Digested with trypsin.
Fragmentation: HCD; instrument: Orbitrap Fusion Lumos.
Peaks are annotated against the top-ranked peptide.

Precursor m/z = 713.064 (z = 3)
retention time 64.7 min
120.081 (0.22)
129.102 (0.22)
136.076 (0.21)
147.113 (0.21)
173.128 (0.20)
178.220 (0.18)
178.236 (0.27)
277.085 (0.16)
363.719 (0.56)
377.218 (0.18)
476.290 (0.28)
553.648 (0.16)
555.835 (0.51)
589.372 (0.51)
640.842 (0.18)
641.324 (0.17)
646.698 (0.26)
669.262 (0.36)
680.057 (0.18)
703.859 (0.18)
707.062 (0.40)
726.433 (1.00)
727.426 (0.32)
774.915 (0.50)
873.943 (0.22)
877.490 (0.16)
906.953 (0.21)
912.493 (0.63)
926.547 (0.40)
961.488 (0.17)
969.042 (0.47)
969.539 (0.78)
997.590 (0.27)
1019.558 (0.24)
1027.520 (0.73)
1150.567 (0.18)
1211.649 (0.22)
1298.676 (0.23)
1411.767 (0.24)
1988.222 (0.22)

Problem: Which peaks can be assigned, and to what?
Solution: 377.218 (y3); 476.290 (y4); 589.372 (y5); 726.433 (y6); 363.719 (y6²⁺); 926.547 (y8); 997.590 (y9); 555.835 (y10²⁺); 969.042 (y19²⁺); 1019.558 (y20²⁺); 727.426 (b7); 912.493 (b10); 1027.520 (b11); 1211.649 (b13); 1298.676 (b14); 1411.767 (b15); 774.915 (b16²⁺); 640.842 (b14-H2O²⁺); 641.324 (b14-NH3²⁺); 173.128 (a2); 707.062 (prec-H2O³⁺); 969.539 (y19²⁺ iso1)

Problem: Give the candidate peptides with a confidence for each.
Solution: VTLAADRGGADIASIHLVTTR 0.99

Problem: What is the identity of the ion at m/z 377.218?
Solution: The ion at m/z 377.218 is y3, corresponding to the last 3 residues (TTR), charge 1+.

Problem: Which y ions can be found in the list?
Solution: y3, y4, y5, y6, y8, y9, y10, y19 and y20.

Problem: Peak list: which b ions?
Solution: b7, b10, b11, b13, b14, b15 and b16.